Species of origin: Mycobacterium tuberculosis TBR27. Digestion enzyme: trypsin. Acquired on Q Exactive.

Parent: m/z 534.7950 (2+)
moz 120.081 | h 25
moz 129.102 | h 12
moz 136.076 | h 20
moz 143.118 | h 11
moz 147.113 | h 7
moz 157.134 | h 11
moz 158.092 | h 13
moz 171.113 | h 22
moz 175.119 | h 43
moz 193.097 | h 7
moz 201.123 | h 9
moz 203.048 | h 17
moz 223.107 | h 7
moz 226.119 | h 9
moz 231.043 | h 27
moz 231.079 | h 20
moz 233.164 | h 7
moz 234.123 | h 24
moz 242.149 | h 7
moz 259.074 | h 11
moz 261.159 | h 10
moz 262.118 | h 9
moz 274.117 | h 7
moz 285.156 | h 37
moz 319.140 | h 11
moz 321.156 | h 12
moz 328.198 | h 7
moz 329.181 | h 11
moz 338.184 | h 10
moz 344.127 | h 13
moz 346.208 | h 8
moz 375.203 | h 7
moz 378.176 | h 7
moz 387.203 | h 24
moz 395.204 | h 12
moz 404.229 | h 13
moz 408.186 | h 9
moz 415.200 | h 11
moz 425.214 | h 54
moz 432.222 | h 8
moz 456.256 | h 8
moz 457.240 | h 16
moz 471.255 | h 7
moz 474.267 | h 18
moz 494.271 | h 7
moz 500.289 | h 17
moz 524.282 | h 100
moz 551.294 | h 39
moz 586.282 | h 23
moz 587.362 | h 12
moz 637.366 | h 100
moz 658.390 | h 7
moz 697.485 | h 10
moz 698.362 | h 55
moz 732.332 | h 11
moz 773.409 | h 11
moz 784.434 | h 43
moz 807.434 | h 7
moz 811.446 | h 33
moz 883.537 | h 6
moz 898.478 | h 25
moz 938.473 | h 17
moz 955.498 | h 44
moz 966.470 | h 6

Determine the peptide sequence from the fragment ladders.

At charge 2+, a precursor m/z of 534.7950 gives a neutral mass of 1067.575 Da.

Reading the y ions from the C-terminus, with water plus a proton (19.018) as the start:
y1 175.119: +156.101 = R
y2 338.184: +163.065 = Y
y3 425.214: +87.030 = S
y4 524.282: +99.068 = V
y5 637.366: +113.084 = L/I
y6 784.434: +147.068 = F
y7 898.478: +114.044 = N
y8 955.498: +57.020 = G
From the last y ion to the whole peptide (MH+): 113.08 = L/I

b ladder, read from the N-terminal end, beginning with a proton (1.007):
b2 171.113: +170.106 = a gap (could be A + V, or G + L/I, in either order)
b3 285.156: +114.043 = N
b4 432.222: +147.066 = F

Answer: the peptide is LGNFLVSYR, with calculated mass 1067.576 Da. Telling L from I takes more than these masses.

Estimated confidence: almost certain
Identified fragments:
120.081	immonium F
136.076	immonium Y
143.118	a2
158.092	y1-17
171.113	b2
175.119	y1
233.164	int(FL-28)
234.123	int(NF-28)
261.159	int(FL)
262.118	int(NF)
285.156	b3
319.140	int(GNF)
321.156	y2-17
338.184	y2
375.203	int(NFL)
404.229	a4
408.186	y3-17
415.200	b4-17
425.214	y3
432.222	b4
474.267	int(NFLV)
524.282	y4
637.366	y5
784.434	y6
898.478	y7
938.473	y8-17
955.498	y8